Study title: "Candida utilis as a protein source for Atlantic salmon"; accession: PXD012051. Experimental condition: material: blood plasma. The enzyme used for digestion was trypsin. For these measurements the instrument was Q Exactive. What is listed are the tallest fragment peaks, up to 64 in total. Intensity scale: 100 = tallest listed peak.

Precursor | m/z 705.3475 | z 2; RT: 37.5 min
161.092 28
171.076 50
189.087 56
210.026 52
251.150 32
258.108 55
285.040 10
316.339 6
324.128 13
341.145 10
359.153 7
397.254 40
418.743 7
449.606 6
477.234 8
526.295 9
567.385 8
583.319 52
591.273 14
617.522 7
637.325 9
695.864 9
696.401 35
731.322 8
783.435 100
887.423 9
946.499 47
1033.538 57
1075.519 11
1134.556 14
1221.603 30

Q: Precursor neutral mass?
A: A neutral mass of 1408.680 Da follows from (m/z − 1.00728) × 2.

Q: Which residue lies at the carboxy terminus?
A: Lysine (K)

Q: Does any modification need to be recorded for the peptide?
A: No.

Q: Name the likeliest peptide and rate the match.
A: STSTSYSLGEHLK
Certainty: firm, 99%

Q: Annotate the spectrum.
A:
a2 161.092
b2-H2O 171.076
b2 189.087
HL internal 251.150
b3-H2O 258.108
GEH internal 324.128
b4-H2O 359.153
y3 397.254
y4 526.295
y5 583.319
y6 696.401
y7 783.435
y8 946.499
y9 1033.538
y11 1221.603